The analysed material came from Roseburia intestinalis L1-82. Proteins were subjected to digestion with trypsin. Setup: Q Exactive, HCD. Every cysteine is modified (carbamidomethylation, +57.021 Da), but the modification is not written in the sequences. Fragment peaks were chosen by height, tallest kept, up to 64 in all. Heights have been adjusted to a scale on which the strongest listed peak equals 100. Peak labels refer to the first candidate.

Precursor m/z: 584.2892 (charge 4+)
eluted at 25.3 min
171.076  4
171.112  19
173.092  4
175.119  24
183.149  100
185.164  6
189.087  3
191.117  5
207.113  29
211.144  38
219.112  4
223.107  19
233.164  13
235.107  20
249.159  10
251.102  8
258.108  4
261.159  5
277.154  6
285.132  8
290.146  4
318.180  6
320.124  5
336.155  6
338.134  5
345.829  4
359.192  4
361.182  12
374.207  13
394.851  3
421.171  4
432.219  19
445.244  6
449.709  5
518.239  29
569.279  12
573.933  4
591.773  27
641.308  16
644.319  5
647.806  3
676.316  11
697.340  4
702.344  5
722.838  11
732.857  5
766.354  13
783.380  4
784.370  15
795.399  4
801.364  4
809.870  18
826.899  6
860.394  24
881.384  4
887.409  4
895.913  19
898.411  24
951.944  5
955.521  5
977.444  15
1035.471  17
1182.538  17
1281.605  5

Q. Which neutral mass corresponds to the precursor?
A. Mass (neutral) 2333.128 Da, computed as (m/z − 1.00728) × 4.

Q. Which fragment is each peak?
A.
internal-TS-H2O	171.076
b2	171.112
internal-AT	173.092
y1	175.119
internal-PI-CO	183.149
internal-TS	189.087
internal-YA-CO	207.113
internal-PI	211.144
internal-SY-CO	223.107
internal-YA	235.107
internal-IY-CO	249.159
internal-SY	251.102
internal-AAD	258.108
internal-IY	277.154
internal-FH	285.132
y2	290.146
internal-SSY-H2O	320.124
internal-YAT	336.155
internal-SSY	338.134
y9 3+	345.829
y3	361.182
internal-PIY	374.207
y10 3+	394.851
y4	432.219
internal-PIYA	445.244
y8 2+	449.709
y9 2+	518.239
y5	569.279
y15 3+	573.933
y10 2+	591.773
y11 2+	641.308
y6	697.340
y12 2+	722.838
y13 2+	766.354
y7	784.370
y14-NH3 2+	801.364
y14 2+	809.870
y15 2+	860.394
y8-NH3	881.384
y16 2+	895.913
y8	898.411
y17 2+	977.444
y9	1035.471
y10	1182.538
y11	1281.605

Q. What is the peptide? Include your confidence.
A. AVPIYATSSYVFHNSQHAADR (confident)

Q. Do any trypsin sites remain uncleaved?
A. Count: 0.

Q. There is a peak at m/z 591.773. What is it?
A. m/z: 591.773 | Ion: y10 2+ | Description: the last 10 residues (FHNSQHAADR), charge 2+

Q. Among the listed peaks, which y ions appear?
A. y1, y2, y3, y4, y5, y6, y7, y8, y9, y10, y11, y12, y13, y14, y15, y16 and y17.